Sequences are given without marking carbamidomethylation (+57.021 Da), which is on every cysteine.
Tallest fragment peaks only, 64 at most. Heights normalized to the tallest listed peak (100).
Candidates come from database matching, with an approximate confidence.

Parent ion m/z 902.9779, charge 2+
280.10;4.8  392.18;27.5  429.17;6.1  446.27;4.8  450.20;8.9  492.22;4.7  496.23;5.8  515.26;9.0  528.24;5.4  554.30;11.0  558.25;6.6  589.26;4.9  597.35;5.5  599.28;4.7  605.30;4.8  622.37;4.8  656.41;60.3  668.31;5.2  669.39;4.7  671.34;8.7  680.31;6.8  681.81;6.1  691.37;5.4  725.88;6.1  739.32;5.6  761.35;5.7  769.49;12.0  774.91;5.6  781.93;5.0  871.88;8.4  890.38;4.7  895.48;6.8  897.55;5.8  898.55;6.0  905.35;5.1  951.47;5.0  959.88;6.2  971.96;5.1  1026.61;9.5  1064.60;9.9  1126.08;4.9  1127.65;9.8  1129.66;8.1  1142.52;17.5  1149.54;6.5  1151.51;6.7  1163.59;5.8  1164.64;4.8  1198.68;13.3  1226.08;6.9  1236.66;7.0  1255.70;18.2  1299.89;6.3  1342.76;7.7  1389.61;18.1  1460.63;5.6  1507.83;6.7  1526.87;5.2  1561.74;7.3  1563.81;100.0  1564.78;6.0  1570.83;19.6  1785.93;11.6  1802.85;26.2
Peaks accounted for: y4 = 446.27 | y6 +PL = 656.41 | y7 +L = 769.49 | y8 +Q = 897.55 | y9 +E = 1026.61 | y10 +T = 1127.65 | y11 +A = 1198.68 | y12 +G = 1255.70 | y13 +S = 1342.76 | y15 +LA = 1526.87 | b3 +YDL = 392.18 | b11 = 1149.54 | b6-H2O = 589.26 | b8-H2O = 761.35 | b9-H2O = 890.38 | y8 isotope = 898.55
First choice: YDLASGATEQLPLTGLR [0.99]
Theoretical neutral mass: 1803.9367 Da
Explained intensity: 31%
Neutral mass: 1803.941 Da

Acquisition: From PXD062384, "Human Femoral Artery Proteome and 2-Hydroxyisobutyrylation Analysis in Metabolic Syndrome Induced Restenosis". This one is from Homo sapiens. Tissue ground in liquid nitrogen, lysed in Triton X-100 buffer with protease inhibitors, acetone precipitated, trypsin digested, reduced and alkylated, desalted on Strata X SPE; Khib peptide enrichment for the modification analysis; timsTOF Pro LC-MS/MS. Enzymatic digestion was performed using trypsin. These spectra were measured on timsTOF Pro. The software merged each recognised isotope cluster into one peak at charge 1.